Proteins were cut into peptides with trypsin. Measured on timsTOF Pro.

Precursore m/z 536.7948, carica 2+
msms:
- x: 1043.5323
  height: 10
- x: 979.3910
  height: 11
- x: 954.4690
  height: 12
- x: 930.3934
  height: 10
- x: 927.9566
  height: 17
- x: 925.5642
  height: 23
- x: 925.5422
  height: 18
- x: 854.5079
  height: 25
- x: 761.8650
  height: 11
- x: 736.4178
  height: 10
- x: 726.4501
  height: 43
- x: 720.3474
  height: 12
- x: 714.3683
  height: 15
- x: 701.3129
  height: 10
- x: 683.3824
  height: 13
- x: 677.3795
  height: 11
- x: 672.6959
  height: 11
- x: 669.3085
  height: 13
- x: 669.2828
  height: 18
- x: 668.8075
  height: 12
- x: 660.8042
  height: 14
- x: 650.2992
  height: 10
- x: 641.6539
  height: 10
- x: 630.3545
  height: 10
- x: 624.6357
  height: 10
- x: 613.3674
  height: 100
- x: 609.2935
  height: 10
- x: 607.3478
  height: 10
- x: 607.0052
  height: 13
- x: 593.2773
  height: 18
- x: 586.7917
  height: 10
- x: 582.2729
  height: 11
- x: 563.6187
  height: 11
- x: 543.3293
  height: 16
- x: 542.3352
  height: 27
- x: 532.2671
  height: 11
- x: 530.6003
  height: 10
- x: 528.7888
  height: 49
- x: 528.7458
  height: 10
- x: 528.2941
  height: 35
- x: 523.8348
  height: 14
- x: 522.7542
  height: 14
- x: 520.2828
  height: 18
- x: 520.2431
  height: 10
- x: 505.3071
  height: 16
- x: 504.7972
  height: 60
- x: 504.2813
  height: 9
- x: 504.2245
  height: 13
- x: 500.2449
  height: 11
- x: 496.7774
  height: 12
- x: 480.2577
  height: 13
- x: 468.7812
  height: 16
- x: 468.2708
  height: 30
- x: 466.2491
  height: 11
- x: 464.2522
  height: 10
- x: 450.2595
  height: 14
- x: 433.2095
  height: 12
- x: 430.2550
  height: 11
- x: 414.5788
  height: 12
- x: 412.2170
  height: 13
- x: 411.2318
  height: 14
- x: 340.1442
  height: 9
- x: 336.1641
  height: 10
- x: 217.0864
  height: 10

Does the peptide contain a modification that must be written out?
Yes: oxidation on M1.

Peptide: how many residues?
Number of residues: 10.

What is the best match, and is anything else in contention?
M(ox)AQLAIQGPK
Reliability: almost certain, 99%

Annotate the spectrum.
613.3674	y6
504.7972	precursor-CH4SO^2
726.4501	y7
542.3352	y5
854.5079	y8
925.5422	y9
411.2318	y4-H2O
412.2170	y4-NH3

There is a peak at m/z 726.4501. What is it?
m/z 726.4501 corresponds to y7, i.e. the last 7 residues (LAIQGPK), charge 1+.

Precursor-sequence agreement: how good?
m/z calculated: 536.7946. Resulting error: +0.4 ppm.

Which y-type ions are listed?
y5, y6, y7, y8 and y9.